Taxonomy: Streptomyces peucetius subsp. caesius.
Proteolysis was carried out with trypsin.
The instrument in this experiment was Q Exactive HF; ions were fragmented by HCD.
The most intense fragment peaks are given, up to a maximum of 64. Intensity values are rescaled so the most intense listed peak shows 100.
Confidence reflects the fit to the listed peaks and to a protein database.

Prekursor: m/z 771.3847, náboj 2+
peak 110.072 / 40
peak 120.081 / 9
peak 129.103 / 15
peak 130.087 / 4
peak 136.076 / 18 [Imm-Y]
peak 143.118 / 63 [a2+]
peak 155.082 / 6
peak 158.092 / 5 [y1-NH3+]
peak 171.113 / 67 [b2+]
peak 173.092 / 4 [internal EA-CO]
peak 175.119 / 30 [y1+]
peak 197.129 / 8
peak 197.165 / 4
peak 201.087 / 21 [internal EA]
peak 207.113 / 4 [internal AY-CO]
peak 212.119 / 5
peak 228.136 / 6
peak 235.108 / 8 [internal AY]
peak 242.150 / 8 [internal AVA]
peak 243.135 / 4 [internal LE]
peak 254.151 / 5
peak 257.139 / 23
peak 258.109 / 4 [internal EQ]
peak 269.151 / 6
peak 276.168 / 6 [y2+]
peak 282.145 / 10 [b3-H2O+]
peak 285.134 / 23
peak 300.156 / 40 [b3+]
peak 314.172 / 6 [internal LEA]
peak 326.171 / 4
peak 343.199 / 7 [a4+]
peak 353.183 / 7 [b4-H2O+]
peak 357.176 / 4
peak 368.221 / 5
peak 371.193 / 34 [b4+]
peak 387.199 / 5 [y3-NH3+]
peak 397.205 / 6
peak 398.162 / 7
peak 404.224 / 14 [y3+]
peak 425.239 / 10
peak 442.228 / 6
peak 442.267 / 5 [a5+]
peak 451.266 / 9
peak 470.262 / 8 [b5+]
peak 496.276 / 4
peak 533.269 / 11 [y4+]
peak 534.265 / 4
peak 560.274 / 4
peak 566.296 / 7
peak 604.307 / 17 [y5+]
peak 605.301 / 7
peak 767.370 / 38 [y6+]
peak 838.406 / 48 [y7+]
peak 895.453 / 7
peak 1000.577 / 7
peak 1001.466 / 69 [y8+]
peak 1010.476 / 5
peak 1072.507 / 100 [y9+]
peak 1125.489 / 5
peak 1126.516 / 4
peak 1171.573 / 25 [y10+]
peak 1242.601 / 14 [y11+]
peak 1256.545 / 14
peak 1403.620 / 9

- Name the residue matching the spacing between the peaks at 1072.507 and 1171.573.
  The separation is 99.066, consistent with valine (V) at residue mass 99.068.

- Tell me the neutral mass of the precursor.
  1540.755 Da, the result of (m/z minus 1.00728) times 2.

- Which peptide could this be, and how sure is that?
  GLEAVAYAYAEQTR
Conf.: 99%